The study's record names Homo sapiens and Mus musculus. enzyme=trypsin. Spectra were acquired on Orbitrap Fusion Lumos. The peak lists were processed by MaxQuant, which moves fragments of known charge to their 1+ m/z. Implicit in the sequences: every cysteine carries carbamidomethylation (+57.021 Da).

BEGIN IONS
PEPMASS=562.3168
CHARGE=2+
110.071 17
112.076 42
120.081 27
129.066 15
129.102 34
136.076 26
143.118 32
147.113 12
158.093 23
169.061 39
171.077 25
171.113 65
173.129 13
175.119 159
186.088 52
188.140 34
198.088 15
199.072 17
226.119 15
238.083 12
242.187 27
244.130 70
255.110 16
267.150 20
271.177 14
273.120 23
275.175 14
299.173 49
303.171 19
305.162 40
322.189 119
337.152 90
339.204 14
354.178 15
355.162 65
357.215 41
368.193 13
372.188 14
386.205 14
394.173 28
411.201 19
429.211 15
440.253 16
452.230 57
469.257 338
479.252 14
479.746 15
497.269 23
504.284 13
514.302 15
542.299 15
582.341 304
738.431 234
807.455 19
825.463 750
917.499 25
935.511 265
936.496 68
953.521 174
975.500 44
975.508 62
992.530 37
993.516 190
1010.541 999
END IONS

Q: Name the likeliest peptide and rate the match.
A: IGQSK(fo)IFFR
Estimated confidence: 90%
Runners-up: nothing close

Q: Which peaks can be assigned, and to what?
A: F immonium (120.081) | a2 (143.118) | y1-NH3 (158.093) | b2 (171.113) | y1 (175.119) | GQ internal (186.088) | SK(fo)-H2O internal (226.119) | SK(fo) internal (244.130) | GQS-H2O internal (255.110) | a3 (271.177) | GQS internal (273.120) | b3 (299.173) | y2-NH3 (305.162) | y2 (322.189) | SK(fo)I-H2O internal (339.204) | QSK(fo)-H2O internal (354.178) | SK(fo)I internal (357.215) | b4-H2O (368.193) | QSK(fo) internal (372.188) | b4 (386.205) | GQSK(fo) internal (429.211) | y3-NH3 (452.230) | y3 (469.257) | SK(fo)IF internal (504.284) | a5 (514.302) | b5 (542.299) | y4 (582.341) | y5 (738.431) | y6-H2O (807.455) | y6 (825.463) | y7-H2O (935.511) | y7-NH3 (936.496) | y7 (953.521) | y8-H2O (992.530) | y8-NH3 (993.516) | y8 (1010.541)

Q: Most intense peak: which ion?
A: At m/z 1010.541: y8, corresponding to the last 8 residues (GQSKIFFR), charge 1+.